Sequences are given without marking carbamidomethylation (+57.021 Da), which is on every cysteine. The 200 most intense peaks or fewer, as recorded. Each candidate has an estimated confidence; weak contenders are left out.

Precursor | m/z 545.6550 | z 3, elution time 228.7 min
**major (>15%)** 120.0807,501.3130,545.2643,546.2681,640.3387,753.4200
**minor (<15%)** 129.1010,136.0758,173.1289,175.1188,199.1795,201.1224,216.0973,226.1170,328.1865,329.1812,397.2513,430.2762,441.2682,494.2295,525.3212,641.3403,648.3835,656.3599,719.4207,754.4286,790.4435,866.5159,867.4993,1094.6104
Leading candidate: LSQLVDIILDGAHLK [99%]
Mods: none
Molecular formula: C74H127N19O22
Monoisotopic mass: 1633.9403 Da
Mass error: +1.7 ppm
Intensity explained: 38%
Backbone bonds with an ion: 9 of 14
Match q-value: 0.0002
Organism: Pseudomonas putida
Measured neutral mass: 1633.943 Da
Order taken from the database: L1-S2, L4-V5, G11-A12, H13-K15
Fragment ions: [(129.1010, "y1-H2O+"), (173.1289, "a2+"), (201.1224, "b2+"), (216.0973, "SQ internal"), (328.1865, "LVD internal"), (329.1812, "b3+"), (397.2513, "y3+"), (441.2682, "LVDI internal"), (525.3212, "y5+"), (640.3387, "y6+"), (641.3403, "y6+ isotope"), (656.3599, "b6+"), (753.4200, "y7+"), (754.4286, "y7+ isotope"), (866.5159, "y8+"), (1094.6104, "y10+")]

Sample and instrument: This one is from Pseudomonas putida KT2440. Conditions of this sample: strain: PaW85 (KT2440 isogenic); material: whole cells; genotype: truA deletion; medium: M9 glucose + casamino acids; time: mid-log phase. The digesting enzyme was trypsin. These spectra were measured on LTQ Orbitrap XL.